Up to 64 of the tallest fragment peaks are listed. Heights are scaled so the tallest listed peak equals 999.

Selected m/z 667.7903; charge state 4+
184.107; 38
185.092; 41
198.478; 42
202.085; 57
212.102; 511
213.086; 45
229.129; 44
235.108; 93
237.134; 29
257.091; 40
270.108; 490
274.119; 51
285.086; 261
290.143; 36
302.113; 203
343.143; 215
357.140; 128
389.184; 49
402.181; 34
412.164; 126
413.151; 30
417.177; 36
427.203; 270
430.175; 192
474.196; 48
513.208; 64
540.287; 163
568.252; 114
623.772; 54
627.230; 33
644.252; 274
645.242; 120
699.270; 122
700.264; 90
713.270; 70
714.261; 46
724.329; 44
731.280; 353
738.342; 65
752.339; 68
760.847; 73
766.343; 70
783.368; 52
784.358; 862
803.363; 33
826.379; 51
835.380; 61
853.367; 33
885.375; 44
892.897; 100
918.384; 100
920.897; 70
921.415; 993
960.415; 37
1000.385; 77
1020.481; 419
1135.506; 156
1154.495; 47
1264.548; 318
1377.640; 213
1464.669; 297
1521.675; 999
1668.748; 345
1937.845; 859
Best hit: WDPNMSPGDFGSLEDVHN(+0.98)EIHDR - 90%
Modifications: deamidation on N18 | Calculated monoisotopic mass: 2667.1296 Da | Precursor error: +0.9 ppm | Intensity explained: 85% | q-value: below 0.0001 | Measured neutral mass: 2667.132 Da
Ions assigned: 290.143 [y2 +DR]; 427.203 [y3 +H]; 540.287 [y4 +I]; 784.358 [y6 +N(+0.98)E]; 921.415 [y7 +H]; 1020.481 [y8 +V]; 1135.506 [y9 +D]; 568.252 [y9++]; 1264.548 [y10 +E]; 1377.640 [y11 +L]; 1464.669 [y12 +S]; 1521.675 [y13 +G]; 1668.748 [y14 +F]; 920.897 [y16++ +GD]; 1937.845 [y17 +P]; 302.113 [b2 +WD]; 513.208 [b4 +PN]; 644.252 [b5 +M]; 731.280 [b6 +S]; 1000.385 [b9 +PGD]; 766.343 [y6-H2O]; 623.772 [y10-H2O++]; 724.329 [y12-NH3++]; 752.339 [y13-H2O++]; 826.379 [y14-NH3++]; 960.415 [y17-H2O++]; 627.230 [b5-NH3]; 713.270 [b6-H2O]; 714.261 [b6-NH3]; 274.119 [a2]; 184.107 [int(PN-CO)]; 185.092 [int(SP)]; 212.102 [int(PN)]; 213.086 [int(DP)]; 237.134 [int(VH)]; 270.108 [int(PGD)]; 343.143 [int(PNM)]; 357.140 [int(SPGD)]; 417.177 [int(PGDF)]; 430.175 [int(PNMS)]; 474.196 [int(PGDFG)]

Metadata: In terms of species, the sample is from Sordaria macrospora. Enzyme: trypsin.